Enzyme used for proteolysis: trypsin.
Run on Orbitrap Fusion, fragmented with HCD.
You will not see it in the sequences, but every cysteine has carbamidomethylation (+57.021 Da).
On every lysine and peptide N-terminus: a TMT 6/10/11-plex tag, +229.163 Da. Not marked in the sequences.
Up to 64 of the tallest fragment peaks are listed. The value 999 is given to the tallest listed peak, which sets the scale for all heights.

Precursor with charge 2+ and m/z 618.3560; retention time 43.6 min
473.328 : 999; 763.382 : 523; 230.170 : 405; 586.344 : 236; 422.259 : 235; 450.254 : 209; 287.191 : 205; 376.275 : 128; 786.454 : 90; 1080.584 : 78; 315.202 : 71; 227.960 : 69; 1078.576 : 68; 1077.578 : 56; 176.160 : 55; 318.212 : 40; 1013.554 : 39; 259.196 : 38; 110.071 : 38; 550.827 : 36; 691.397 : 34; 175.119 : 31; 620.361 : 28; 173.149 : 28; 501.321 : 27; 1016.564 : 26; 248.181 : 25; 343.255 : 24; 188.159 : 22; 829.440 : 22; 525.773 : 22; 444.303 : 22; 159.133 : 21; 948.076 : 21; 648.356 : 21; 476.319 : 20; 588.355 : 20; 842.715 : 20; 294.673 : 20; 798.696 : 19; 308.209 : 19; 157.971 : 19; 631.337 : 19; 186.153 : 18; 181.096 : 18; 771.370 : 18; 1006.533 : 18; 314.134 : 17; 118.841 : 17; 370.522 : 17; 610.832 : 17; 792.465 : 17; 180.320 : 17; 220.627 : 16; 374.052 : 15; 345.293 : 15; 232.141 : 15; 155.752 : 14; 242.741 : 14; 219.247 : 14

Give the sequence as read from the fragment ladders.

Precursor (2+) at m/z 618.3560: neutral mass 1234.697 Da.

y ladder as read from the C-terminus, with water plus a proton (19.018) as the base:
y1 376.275: +357.257 = K(+229.16)
y2 473.328: +97.053 = P
y3 588.355: +115.027 = D
y5 786.454: +198.099 = possibly P + T (order not shown)
Interval from the last y ion to the full peptide (MH+): 449.25 = possibly G + Y, after taking off the terminal +229.16 (order not shown)

b ladder as read from the N-terminus, with a proton (1.007) as the base:
b1 287.191: +286.184 = G with the terminal +229.16
b2 450.254: +163.063 = Y
b4 648.356: +198.102 = possibly P + T (order not shown)
b5 763.382: +115.026 = D
(MH+ - H2O) less the final b ion: 454.31 = possibly K(+229.16) + P (order not shown)

Sequence with mass gaps: GY(198.102 Da)DPK.

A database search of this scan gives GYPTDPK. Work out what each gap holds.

The gap of 198.102 is PT, calculated 198.100.
The peptide's calculated mass is 1234.696 Da.

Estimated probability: 0.95
Marked peaks: y2 at 473.33; b5 at 763.38; tag ion at 230.17; a2 at 422.26; b2 at 450.25; b1 at 287.19; y1 at 376.28; y5 at 786.45; a1 at 259.20; a4 at 620.36; b4 at 648.36; y3 at 588.36; PTD internal at 314.13